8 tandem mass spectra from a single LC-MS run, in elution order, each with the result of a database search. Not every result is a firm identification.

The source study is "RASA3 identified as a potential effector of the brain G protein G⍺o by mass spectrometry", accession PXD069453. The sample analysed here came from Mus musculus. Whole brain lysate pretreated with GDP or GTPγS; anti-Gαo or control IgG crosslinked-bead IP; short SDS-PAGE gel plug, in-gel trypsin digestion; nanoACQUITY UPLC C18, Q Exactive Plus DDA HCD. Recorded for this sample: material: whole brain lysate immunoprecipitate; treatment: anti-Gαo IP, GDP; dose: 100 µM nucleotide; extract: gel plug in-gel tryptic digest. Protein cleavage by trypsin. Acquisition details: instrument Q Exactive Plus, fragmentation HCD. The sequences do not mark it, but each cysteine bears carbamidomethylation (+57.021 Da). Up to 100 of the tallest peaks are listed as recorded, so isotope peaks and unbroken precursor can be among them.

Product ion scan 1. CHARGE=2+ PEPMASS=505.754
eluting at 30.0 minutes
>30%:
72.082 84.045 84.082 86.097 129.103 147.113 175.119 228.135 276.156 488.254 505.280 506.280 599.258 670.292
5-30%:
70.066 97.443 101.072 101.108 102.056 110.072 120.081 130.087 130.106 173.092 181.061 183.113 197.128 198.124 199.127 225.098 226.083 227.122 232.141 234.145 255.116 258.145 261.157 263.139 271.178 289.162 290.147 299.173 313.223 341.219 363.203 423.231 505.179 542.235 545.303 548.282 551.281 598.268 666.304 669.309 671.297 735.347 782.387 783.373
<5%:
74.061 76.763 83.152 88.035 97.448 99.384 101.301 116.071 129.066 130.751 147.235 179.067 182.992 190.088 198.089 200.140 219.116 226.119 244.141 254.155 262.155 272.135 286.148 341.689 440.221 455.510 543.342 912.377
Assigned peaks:
- V immonium, 72.082
- L/I immonium, 86.097
- a(2), 101.072
- H immonium, 110.072
- b(2), 129.066
- y(1), 175.119
- a(3), 200.140
- b(3), 228.135
- y(2)-H2O, 272.135
- y(2), 290.147
- a(4), 313.223
- b(4), 341.219
- y(4), 542.235
- y(5), 599.258
- y(6), 670.292
- y(6) iso1, 671.297
- y(7), 783.373
Top candidate: AGVLAGHDN[+0.9840]R (fairly high)
PTMs: deamidation on N9
Cleavages seen: 7 of 9
Measured neutral mass: 1009.493 Da
Order taken from the database: A1-G2, H7-D8

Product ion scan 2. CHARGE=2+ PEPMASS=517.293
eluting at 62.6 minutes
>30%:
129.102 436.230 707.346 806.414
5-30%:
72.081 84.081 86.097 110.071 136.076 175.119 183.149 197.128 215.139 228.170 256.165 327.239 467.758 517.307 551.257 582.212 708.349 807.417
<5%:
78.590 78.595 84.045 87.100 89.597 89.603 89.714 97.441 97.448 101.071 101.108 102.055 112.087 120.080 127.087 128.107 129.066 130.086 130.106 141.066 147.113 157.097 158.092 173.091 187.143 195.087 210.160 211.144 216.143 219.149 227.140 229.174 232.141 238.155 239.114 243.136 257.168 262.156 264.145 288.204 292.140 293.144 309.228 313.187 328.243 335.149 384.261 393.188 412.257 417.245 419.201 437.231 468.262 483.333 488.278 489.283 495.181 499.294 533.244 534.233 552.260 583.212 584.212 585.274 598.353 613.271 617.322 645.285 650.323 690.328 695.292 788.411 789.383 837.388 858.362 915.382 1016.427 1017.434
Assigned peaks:
- V immonium, 72.081
- K-NH3 immonium, 84.081
- K immonium, 101.108
- R-NH3 immonium, 112.087
- F immonium, 120.080
- internal-VG-CO, 129.102
- internal-VG-CO iso1, 130.106
- internal-VG, 157.097
- y(1)-NH3, 158.092
- y(1), 175.119
- b(2)-H2O, 210.160
- b(2)-NH3, 211.144
- b(2), 228.170
- b(2) iso1, 229.174
- y(2), 232.141
- internal-VGV, 256.165
- internal-VGV iso1, 257.168
- b(3)-H2O, 309.228
- b(3), 327.239
- b(3) iso1, 328.243
- b(4), 384.261
- y(4)-NH3, 419.201
- y(4), 436.230
- y(4) iso1, 437.231
- y(9)²⁺, 467.758
- y(9)²⁺ iso1, 468.262
- b(5), 483.333
- y(5)-NH3, 534.233
- y(5), 551.257
- y(5) iso1, 552.260
- b(6), 598.353
- y(6), 650.323
- y(7), 707.346
- y(7) iso1, 708.349
- y(8)-NH3, 789.383
- y(8), 806.414
- y(8) iso1, 807.417
Top candidate: VKVGVN[+0.9840]GFGR (high)
PTMs: deamidation on N6
Cleavages seen: 8 of 9
Measured neutral mass: 1032.571 Da
Order taken from the database: G7-F8

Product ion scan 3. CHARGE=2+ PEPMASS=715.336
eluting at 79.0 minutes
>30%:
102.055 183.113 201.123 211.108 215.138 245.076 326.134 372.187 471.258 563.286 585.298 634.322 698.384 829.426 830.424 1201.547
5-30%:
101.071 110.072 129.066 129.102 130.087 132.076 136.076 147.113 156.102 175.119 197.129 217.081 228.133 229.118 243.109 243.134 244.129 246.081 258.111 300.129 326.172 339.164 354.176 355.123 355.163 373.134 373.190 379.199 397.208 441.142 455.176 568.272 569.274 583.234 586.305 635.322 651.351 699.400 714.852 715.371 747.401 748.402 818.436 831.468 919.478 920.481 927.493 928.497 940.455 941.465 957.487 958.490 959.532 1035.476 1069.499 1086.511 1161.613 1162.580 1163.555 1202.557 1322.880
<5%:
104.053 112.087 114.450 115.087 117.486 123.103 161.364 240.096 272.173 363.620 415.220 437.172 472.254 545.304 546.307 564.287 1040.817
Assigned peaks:
- Q immonium, 101.071
- a(1), 102.055
- M immonium, 104.053
- y(1)-H2O, 129.102
- y(1)-NH3, 130.087
- y(1), 147.113
- a(2), 201.123
- b(2)-H2O, 211.108
- internal-DE-CO, 217.081
- internal-LN, 228.133
- b(2), 229.118
- y(2), 244.129
- internal-DE, 245.076
- internal-DE iso1, 246.081
- b(3)-H2O, 326.134
- y(3)-H2O, 354.176
- internal-DEQ-H2O, 355.123
- y(3)-NH3, 355.163
- y(3), 372.187
- internal-DEQ, 373.134
- internal-QML, 373.190
- y(7)²⁺, 415.220
- b(4)-H2O, 455.176
- y(4), 471.258
- y(5)-NH3, 568.272
- b(5)-H2O, 583.234
- y(5), 585.298
- y(5) iso1, 586.305
- y(6), 698.384
- y(7), 829.426
- y(7) iso1, 830.424
- y(8)-NH3, 940.455
- y(8)-NH3 iso1, 941.465
- y(8), 957.487
- y(8) iso1, 958.490
- y(9)-NH3, 1069.499
- y(9), 1086.511
- y(10), 1201.547
- y(10) iso1, 1202.557
Top candidate: EVDEQMLNVQN[-17.0265]K (low); or EVDEQMLNVQ[-17.0265]NK (very low)
Measured neutral mass: 1428.657 Da

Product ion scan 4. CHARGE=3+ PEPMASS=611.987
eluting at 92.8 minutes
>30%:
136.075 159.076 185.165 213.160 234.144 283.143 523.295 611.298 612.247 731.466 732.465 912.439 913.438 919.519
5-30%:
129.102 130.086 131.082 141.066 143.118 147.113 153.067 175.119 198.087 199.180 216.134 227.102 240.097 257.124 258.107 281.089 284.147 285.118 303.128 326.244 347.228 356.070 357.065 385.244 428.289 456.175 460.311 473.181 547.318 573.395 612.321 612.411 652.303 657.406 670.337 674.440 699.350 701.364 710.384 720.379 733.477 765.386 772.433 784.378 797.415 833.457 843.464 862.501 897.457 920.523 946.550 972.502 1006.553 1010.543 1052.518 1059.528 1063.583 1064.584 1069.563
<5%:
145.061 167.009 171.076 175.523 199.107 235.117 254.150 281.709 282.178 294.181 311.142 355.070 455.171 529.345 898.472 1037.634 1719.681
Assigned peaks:
- y(1), 175.119
- b(5), 456.175
- y(4), 529.345
- b(7), 652.303
- y(5), 657.406
- b(8), 765.386
- y(6), 772.433
- y(7), 843.464
- y(8), 972.502
- y(9)-NH3, 1052.518
- y(9), 1069.563
Top candidate: SSSHGPVLPEADQQILR (fairly high)
PTMs: none
Cleavages seen: 9 of 16
Protein match: Autophagy-related protein 2 homolog B (Atg2b, Q80XK6)
Location: 1393-1409
Measured neutral mass: 1832.939 Da
Order taken from the database: S1-G5, P6-V7, Q14-L16

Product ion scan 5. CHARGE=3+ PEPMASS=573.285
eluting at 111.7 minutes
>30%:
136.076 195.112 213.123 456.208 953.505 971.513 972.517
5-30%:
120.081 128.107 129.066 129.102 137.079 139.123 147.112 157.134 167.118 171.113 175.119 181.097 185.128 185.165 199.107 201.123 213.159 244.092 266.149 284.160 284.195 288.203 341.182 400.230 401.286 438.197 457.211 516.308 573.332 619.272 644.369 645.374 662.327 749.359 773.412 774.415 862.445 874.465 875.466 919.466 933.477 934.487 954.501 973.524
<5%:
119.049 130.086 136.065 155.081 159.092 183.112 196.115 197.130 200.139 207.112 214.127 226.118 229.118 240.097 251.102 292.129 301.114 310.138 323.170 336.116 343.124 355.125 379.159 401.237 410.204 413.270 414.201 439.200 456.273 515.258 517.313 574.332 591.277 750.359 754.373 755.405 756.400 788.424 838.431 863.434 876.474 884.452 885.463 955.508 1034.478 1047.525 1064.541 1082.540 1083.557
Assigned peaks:
- a(1), 128.107
- internal-GA, 129.066
- Y immonium, 136.076
- Y immonium iso1, 137.079
- internal-PT-CO, 171.113
- y(1), 175.119
- internal-PT-H2O, 181.097
- a(2), 185.128
- b(2)-H2O, 195.112
- b(2)-H2O iso1, 196.115
- internal-PT, 199.107
- internal-DI-CO, 201.123
- b(2), 213.123
- b(2) iso1, 214.127
- internal-QP, 226.118
- internal-DI, 229.118
- internal-QD, 244.092
- b(3)-H2O, 266.149
- b(3), 284.160
- y(2), 288.203
- internal-YQ, 292.129
- internal-GAGD, 301.114
- b(4)-H2O, 323.170
- internal-GDY, 336.116
- b(4), 341.182
- y(3), 401.286
- b(5)-H2O, 438.197
- b(5)-H2O iso1, 439.200
- b(5), 456.208
- b(5) iso1, 457.211
- y(4), 516.308
- y(4) iso1, 517.313
- a(6), 591.277
- b(6), 619.272
- y(5), 644.369
- y(5) iso1, 645.374
- y(6)-H2O, 755.405
- y(6), 773.412
- y(6) iso1, 774.415
- y(7), 874.465
- y(7) iso1, 875.466
- y(7) iso2, 876.474
- y(8)-H2O, 953.505
- y(8)-H2O iso1, 954.501
- y(8)-H2O iso2, 955.508
- y(8), 971.513
- y(8) iso1, 972.517
- y(8) iso2, 973.524
- y(9)-NH3, 1082.540
Top candidate: [+42.0106]-IGAGDYQPTEQDILR (fairly high)
PTMs: acetylation on the N-terminus
Cleavages seen: 13 of 14
Protein match: Guanine nucleotide-binding protein G(o) subunit alpha (Gnao1, P18872)
Location: 163-177
Measured neutral mass: 1716.833 Da
Order taken from the database: I1-G2

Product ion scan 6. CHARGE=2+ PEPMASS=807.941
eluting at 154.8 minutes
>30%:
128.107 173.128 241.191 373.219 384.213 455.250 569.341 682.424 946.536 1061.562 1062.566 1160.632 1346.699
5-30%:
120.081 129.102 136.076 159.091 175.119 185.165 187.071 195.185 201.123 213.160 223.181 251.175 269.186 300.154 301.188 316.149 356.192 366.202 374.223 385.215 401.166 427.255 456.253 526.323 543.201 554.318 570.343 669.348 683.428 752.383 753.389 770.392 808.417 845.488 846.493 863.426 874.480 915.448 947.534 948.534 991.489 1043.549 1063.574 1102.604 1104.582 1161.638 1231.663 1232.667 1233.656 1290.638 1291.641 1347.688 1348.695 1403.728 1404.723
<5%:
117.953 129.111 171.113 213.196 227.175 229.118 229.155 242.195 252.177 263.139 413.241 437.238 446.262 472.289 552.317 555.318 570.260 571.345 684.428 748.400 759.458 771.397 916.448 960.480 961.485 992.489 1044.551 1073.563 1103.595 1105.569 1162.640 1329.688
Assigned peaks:
- a(1), 128.107
- a(1) iso1, 129.111
- Y immonium, 136.076
- internal-AV, 171.113
- y(1), 175.119
- internal-DA, 187.071
- internal-LD-CO, 201.123
- internal-LD, 229.118
- a(2), 241.191
- a(2) iso1, 242.195
- b(2)-H2O, 251.175
- b(2)-H2O iso1, 252.177
- b(2), 269.186
- internal-LDA, 300.154
- internal-VDT, 316.149
- y(3)-NH3, 356.192
- b(3)-H2O, 366.202
- y(3), 373.219
- y(3) iso1, 374.223
- b(3), 384.213
- b(3) iso1, 385.215
- internal-DAVD, 401.166
- a(4), 427.255
- b(4)-H2O, 437.238
- b(4), 455.250
- b(4) iso1, 456.253
- y(4), 472.289
- a(5), 526.323
- y(5)-NH3, 552.317
- b(5), 554.318
- b(5) iso1, 555.318
- y(5), 569.341
- y(5) iso1, 570.343
- y(5) iso2, 571.345
- b(6), 669.348
- y(6), 682.424
- y(6) iso1, 683.428
- y(6) iso2, 684.428
- b(7)-H2O, 752.383
- b(7)-H2O iso1, 753.389
- b(7), 770.392
- b(7) iso1, 771.397
- y(7), 845.488
- y(7) iso1, 846.493
- b(8)-H2O, 915.448
- b(8)-H2O iso1, 916.448
- y(8), 946.536
- y(8) iso1, 947.534
- y(8) iso2, 948.534
- y(9)-H2O, 1043.549
- y(9)-H2O iso1, 1044.551
- y(9), 1061.562
- y(9) iso1, 1062.566
- y(9) iso2, 1063.574
- y(10), 1160.632
- y(10) iso1, 1161.638
- y(10) iso2, 1162.640
- y(11), 1231.663
- y(11) iso1, 1232.667
- y(12), 1346.699
Top candidate: [+42.0106]-LLDAVDTYIPVPTR (medium)
Measured neutral mass: 1613.867 Da

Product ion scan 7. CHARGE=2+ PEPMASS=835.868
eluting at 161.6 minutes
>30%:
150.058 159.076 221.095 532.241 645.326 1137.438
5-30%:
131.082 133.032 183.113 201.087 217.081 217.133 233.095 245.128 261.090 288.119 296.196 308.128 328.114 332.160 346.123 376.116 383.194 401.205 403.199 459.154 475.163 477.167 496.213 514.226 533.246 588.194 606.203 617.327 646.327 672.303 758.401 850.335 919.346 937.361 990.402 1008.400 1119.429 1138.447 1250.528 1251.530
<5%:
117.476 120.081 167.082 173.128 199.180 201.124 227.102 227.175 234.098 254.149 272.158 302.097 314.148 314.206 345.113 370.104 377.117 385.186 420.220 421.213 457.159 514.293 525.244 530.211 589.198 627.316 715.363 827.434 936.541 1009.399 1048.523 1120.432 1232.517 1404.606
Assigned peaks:
- F immonium, 120.081
- internal-SA-CO, 131.082
- y(1), 150.058
- internal-SA, 159.076
- internal-LS-CO, 173.128
- internal-LS-H2O, 183.113
- internal-LL-CO, 199.180
- internal-AE, 201.087
- internal-LS, 201.124
- internal-DT, 217.081
- internal-PF-CO, 217.133
- y(2), 221.095
- internal-EP, 227.102
- internal-LL, 227.175
- a(2), 233.095
- a(2) iso1, 234.098
- internal-PF, 245.128
- internal-LSA-H2O, 254.149
- b(2), 261.090
- internal-LSA, 272.158
- internal-SAE, 288.119
- internal-LLS-H2O, 296.196
- y(3), 308.128
- internal-PFS-H2O, 314.148
- internal-LLS, 314.206
- internal-EDT-H2O, 328.114
- internal-PFS, 332.160
- internal-EDT, 346.123
- b(3), 376.116
- b(3) iso1, 377.117
- internal-SAEL, 401.205
- y(4)-H2O, 403.199
- y(4), 421.213
- b(4)-H2O, 459.154
- internal-EDTE, 475.163
- b(4), 477.167
- internal-PFSAE, 532.241
- internal-PFSAE iso1, 533.246
- b(5)-H2O, 588.194
- b(5)-H2O iso1, 589.198
- b(5), 606.203
- y(6)-H2O, 645.326
- y(6)-H2O iso1, 646.327
- b(7), 850.335
- b(8)-H2O, 919.346
- b(8), 937.361
- b(9)-H2O, 990.402
- b(9), 1008.400
- b(9) iso1, 1009.399
- b(10)-H2O, 1119.429
- b(10)-H2O iso1, 1120.432
- b(10), 1137.438
- b(10) iso1, 1138.447
- b(11)-H2O, 1232.517
- b(11), 1250.528
- b(11) iso1, 1251.530
Top candidate: MEDTEPFSAELLSAM (high)
PTMs: none
Cleavages seen: 12 of 14
Protein match: Guanine nucleotide-binding protein G(o) subunit alpha (Gnao1, P18872)
Location: 114-128
Measured neutral mass: 1669.721 Da
Order taken from the database: M1-E2, P6-F7

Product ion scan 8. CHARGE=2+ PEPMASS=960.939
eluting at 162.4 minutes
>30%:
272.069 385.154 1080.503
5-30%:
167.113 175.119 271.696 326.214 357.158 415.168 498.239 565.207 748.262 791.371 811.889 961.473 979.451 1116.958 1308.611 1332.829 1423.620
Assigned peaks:
- y(1), 175.119
- b(2), 272.069
- a(3), 357.158
- b(3), 385.154
- b(4), 498.239
- y(6), 791.371
- y(8), 979.451
- y(9), 1080.503
- y(11), 1308.611
Top candidate: CQ[-17.0265]LLDDLTTSEMDQLR (medium)
Measured neutral mass: 1919.863 Da